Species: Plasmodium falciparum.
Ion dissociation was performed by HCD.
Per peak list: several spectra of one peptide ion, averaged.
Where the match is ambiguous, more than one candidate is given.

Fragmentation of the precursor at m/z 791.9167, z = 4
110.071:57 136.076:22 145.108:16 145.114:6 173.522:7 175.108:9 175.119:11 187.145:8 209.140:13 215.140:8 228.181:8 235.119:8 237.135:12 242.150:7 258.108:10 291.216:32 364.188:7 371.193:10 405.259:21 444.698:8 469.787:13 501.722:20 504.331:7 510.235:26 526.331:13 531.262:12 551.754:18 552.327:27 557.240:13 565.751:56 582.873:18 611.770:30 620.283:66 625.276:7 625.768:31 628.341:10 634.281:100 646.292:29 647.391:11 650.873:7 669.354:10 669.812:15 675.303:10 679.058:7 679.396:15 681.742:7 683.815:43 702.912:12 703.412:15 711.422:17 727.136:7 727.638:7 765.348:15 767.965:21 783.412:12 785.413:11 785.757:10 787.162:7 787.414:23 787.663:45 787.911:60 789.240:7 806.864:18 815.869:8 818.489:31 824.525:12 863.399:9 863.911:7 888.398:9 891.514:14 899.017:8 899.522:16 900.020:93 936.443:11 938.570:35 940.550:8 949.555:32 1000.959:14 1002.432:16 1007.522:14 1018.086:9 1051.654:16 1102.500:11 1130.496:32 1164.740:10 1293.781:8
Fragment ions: y1 +K(+144.10) = 291.216, y2 +N = 405.259, y3 +F = 552.327, y4 +K(+144.10) = 824.525, y5 +N = 938.570, y5++ = 469.787, y6 +I = 1051.654, y6++ = 526.331, y7 +L = 1164.740, y7++ = 582.873, y8 +E = 1293.781, y8++ = 647.391, y9++ +Q = 711.422, y10++ +I = 767.965, y11++ +T = 818.489, y12++ +Y = 900.020, y13++ +V = 949.555, y14++ +H = 1018.086, y14+++ = 679.058, y21++++ = 727.136, b3 +(+144.10)-DRD = 531.262, b4 +D = 646.292, b6 +QN = 888.398, b6++ = 444.698, b7 +N = 1002.432, b7++ = 501.722, b8 +Q = 1130.496, b8++ = 565.751, b9++ +H = 634.281, b10++ +V = 683.815, b11++ +Y = 765.348, b12++ +T = 815.869, b14++ +IQ = 936.443, b15++ +E = 1000.959, y9-NH3++ = 702.912, y12-NH3++ = 891.514, y13-H2O++ = 940.550, b8-NH3++ = 557.240, b9-H2O++ = 625.276, b9-NH3++ = 625.768, b10-NH3++ = 675.303, b12-H2O++ = 806.864, a8 = 1102.500, p-H2O++++ = 787.414, p-NH3++++ = 787.663, internal-TI-CO = 187.145, internal-HV-CO = 209.140, internal-TI = 215.140, internal-HV = 237.135, internal-IQ = 242.150, internal-QE = 258.108, internal-VYT = 364.188, internal-IQE = 371.193, imm. H = 110.071, imm. Y = 136.076, tag ion = 145.108, y14+++ 13C = 679.396, y9-NH3++ 13C = 703.412, p-NH3++++ 13C = 787.911
Candidate: (+144.10)-DRDDQNNQHVYTIQELINK(+144.10)FNK(+144.10) [99%]
Modifications: an iTRAQ 4-plex tag on the N-terminus, an iTRAQ 4-plex tag on K19 and an iTRAQ 4-plex tag on K22
Bonds covered: 19 of 21